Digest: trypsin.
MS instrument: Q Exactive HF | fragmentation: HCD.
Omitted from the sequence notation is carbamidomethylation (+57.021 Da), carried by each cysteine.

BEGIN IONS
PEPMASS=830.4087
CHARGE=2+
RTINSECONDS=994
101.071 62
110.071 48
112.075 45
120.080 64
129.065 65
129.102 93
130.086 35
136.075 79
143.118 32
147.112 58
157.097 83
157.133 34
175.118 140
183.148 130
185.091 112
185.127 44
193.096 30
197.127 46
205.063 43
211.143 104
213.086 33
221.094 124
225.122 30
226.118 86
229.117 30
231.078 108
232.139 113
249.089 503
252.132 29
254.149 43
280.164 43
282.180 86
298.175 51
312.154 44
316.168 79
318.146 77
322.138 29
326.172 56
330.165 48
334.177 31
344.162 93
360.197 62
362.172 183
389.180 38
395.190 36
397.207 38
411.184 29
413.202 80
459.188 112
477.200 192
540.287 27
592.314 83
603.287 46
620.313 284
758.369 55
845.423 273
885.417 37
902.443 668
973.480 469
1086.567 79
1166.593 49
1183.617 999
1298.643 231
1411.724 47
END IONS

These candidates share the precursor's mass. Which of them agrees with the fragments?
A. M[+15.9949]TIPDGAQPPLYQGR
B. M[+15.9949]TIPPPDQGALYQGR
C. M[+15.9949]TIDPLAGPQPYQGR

C

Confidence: 0.99
Peaks accounted for: 175.118: y_1 | 232.139: y_2 | 360.197: y_3 | 620.313: y_5 | 845.423: y_7 | 902.443: y_8 | 973.480: y_9 | 1086.567: y_10 | 1183.617: y_11 | 592.314: y_11++ | 1298.643: y_12 | 1411.724: y_13 | 249.089: b_2 | 362.172: b_3 | 477.200: b_4 | 758.369: b_7 | 603.287: y_5-NH3 | 885.417: y_8-NH3 | 1166.593: y_11-NH3 | 185.091: b_2-CH4SO | 231.078: b_2-H2O | 298.175: b_3-CH4SO | 344.162: b_3-H2O | 413.202: b_4-CH4SO | 459.188: b_4-H2O | 221.094: a_2 | 334.177: a_3 | 129.065: int(AG) | 157.133: int(LA-CO) | 183.148: int(PL-CO) | 185.127: int(LA) | 211.143: int(PL) | 213.086: int(DP) | 226.118: int(PQ) | 229.117: int(ID) | 282.180: int(PLA) | 312.154: int(TID-H2O) | 326.172: int(IDP) | 330.165: int(TID) | 389.180: int(QPY) | 397.207: int(DPLA) | 101.071: immonium Q | 136.075: immonium Y